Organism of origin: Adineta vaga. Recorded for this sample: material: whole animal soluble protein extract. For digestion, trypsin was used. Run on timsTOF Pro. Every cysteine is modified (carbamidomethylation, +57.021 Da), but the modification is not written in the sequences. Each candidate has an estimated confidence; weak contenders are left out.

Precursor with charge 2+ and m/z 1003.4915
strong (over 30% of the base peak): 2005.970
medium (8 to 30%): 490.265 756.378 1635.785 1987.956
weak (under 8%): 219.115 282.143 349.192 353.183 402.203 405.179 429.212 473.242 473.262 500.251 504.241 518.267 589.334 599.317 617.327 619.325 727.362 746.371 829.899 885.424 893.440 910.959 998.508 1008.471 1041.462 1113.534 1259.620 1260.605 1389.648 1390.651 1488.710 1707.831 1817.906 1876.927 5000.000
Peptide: EGIAFVEFDLEHQAAMAK
Confidence: 0.99
Runners-up: n/a
Molecular formula: C90H136N22O28S
Precursor mass error: +3.5 ppm
Share of listed intensity explained: 77%
Backbone bonds with an ion: 11 of 17
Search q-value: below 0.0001
Measured neutral mass: 2004.968 Da
Ion assignments: b3-18 282.14, y3 349.19, b4-18 353.18, a5 490.27, b5-18 500.25, b5 518.27, a6 589.33, b6-18 599.32, b6 617.33, y6 619.33, b7 746.37, y7 756.38, y8 885.42, b8 893.44, y9 998.51, b9 1008.47, y10 1113.53, y11 1260.61, y12 1389.65, y12 13C 1390.65, y13 1488.71, y14 1635.79, y17 1876.93, parent 2005.97